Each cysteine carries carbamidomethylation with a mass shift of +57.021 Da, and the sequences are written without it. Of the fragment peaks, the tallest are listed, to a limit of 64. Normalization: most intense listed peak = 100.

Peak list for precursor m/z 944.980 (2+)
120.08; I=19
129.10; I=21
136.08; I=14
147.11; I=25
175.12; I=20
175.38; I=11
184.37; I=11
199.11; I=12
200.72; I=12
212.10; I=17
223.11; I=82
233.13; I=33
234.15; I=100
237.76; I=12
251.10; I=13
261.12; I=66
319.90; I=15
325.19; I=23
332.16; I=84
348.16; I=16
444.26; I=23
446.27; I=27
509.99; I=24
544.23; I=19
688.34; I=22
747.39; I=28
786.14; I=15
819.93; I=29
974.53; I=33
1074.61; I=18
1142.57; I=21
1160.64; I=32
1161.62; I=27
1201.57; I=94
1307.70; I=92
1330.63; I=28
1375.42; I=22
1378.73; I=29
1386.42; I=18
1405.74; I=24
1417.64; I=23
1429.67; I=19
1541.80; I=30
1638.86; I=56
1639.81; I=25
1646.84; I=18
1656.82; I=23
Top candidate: SYPYAFSVARPLTSDSK
Match confidence: 0.99
PTMs: none; Theoretical neutral mass: 1887.9367 Da; Protein's organism: Homo sapiens; Measured neutral mass: 1887.945 Da; Order taken from the database: S1-Y2, S7-V8, A9-R10, P11-D15
Annotation:
234.15  y2+
1307.70  y12+
332.16  internal PYA
223.11  a2+
261.12  internal YP
1638.86  y15+
233.13  internal YP-CO
974.53  y9+
1160.64  y11+
1541.80  y14+
819.93  y15++
1378.73  y13+
747.39  y7+
147.11  y1+
1142.57  b10+
129.10  y1-H2O+
120.08  imm(F)
348.16  b3+
136.08  imm(Y)
251.10  b2+

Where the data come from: The sample was obtained from Homo sapiens. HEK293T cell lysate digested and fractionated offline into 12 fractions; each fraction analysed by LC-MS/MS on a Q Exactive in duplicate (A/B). Conditions of this sample: strain: HEK293T; material: cells; method: Q Exactive, data-dependent MS/MS. Protease: trypsin. Fragmentation method: HCD.